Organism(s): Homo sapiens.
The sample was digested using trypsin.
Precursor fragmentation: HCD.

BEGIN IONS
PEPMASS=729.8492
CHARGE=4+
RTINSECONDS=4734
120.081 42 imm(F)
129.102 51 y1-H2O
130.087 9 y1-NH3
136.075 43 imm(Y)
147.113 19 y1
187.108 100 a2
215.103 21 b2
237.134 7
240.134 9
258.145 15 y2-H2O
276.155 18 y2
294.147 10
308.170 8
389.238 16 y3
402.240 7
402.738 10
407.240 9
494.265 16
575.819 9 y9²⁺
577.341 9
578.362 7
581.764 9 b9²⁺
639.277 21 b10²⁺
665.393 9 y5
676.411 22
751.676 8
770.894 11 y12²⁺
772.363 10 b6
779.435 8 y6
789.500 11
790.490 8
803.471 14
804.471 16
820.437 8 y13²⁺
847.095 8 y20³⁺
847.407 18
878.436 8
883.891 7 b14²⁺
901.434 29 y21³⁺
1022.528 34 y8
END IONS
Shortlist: {"DVYKEHFQDDVFNEKGWNYILEK": "99%"}
PTMs: none
Precursor mass error: -3.1 ppm
Intensity explained: 72%
From protein: Nicotinamide phosphoribosyltransferase (NAMPT, P43490)
Location: 85-107
Precursor neutral mass: 2915.368 Da